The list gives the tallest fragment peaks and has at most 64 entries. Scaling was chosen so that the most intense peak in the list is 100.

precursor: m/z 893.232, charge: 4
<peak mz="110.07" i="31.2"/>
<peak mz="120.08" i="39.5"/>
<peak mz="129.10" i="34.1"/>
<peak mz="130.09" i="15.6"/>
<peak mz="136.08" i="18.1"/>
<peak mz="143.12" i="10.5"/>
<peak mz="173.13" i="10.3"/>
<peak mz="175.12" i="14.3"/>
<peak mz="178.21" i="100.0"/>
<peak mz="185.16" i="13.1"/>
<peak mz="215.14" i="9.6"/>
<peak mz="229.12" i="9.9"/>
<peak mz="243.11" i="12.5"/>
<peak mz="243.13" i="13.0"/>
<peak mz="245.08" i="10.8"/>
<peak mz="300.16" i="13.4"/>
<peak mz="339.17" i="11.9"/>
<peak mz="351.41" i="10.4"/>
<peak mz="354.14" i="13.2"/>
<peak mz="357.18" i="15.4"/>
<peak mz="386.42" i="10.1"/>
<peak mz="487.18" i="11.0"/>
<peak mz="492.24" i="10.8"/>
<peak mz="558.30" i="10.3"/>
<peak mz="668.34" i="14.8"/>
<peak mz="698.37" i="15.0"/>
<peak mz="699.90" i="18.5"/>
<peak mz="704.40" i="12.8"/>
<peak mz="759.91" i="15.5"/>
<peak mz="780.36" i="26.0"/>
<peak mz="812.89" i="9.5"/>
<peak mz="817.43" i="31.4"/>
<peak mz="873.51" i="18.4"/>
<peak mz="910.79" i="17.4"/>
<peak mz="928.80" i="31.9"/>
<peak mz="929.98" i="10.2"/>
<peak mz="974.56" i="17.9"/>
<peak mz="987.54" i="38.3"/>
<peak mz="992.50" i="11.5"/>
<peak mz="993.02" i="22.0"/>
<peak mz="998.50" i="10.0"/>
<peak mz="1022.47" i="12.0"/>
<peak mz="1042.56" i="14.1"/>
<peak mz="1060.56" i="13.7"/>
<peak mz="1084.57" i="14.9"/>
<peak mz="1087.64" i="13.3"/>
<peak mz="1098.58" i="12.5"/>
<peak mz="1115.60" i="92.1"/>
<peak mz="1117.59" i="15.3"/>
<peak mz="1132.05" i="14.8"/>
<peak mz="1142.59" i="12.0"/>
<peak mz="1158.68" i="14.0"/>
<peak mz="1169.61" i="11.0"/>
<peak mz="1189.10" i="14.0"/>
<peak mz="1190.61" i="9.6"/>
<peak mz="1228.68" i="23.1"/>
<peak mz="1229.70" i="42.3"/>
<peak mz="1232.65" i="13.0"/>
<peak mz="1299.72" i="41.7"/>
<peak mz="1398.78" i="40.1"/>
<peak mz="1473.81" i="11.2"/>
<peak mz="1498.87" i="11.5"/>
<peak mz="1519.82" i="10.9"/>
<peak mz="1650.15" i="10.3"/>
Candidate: not identified
Precursor neutral mass: 3568.899 Da

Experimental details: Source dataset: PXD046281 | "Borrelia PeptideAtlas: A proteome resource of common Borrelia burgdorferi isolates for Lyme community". Taxonomy: Borreliella burgdorferi. Sample conditions: run type: fraction series; strain: B31-5A4; extract: total proteome, high pH reversed-phase fractionation; fraction: fraction 13.